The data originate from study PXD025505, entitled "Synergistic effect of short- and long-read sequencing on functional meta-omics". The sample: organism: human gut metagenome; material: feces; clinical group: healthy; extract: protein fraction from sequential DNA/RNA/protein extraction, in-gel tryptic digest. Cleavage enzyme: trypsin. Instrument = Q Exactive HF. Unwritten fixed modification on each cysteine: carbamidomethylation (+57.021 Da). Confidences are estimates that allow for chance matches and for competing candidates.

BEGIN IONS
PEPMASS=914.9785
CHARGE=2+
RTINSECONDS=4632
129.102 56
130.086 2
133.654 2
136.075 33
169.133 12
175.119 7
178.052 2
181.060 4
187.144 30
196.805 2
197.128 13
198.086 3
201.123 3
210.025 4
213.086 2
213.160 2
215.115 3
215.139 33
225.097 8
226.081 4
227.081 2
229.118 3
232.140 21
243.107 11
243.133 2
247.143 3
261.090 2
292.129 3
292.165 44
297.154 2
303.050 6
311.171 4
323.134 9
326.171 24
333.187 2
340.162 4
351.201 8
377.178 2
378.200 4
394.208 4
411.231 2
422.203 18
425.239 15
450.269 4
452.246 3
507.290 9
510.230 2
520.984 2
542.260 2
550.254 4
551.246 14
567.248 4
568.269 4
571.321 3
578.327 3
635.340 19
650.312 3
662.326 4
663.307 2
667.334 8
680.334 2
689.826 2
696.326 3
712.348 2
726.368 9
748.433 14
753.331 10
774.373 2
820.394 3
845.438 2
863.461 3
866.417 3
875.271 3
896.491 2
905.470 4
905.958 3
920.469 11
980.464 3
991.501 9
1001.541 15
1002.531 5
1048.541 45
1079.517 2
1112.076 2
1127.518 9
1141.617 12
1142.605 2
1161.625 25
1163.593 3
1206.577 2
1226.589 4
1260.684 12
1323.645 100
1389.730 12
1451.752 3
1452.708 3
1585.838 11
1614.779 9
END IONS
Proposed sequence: TIYKPVFNLWGYDGR (90%)
PTMs: none
Theoretical neutral mass: 1827.9308 Da
Intensity explained: 37%
Residues whose order the peaks leave open: T1-I2, Y12-D13
Peak identities: 175.119 = y1, 232.140 = y2, 510.230 = y4, 567.248 = y5, 753.331 = y6, 866.417 = y7, 980.464 = y8, 1127.518 = y9, 1226.589 = y10, 1323.645 = y11, 662.326 = y11++, 1451.752 = y12, 726.368 = y12++, 1614.779 = y13, 215.139 = b2, 378.200 = b3, 425.239 = b7++, 215.115 = y2-NH3, 197.128 = b2-H2O, 187.144 = a2, 905.958 = precursor-H2O++, 571.321 = int PVFNL, 136.075 = immonium Y
Probable second peptide in the scan: QNPVEVIGAGDIGAGVGFK (2+), giving 243.107 = b2, 340.162 = b3, 351.201 = y3, 450.269 = y4, 507.290 = y5, 568.269 = b5, 578.327 = y6, 748.433 = y8, 863.461 = y9, 1048.541 = y12, 1161.625 = y13, 1260.684 = y14, 1389.730 = y15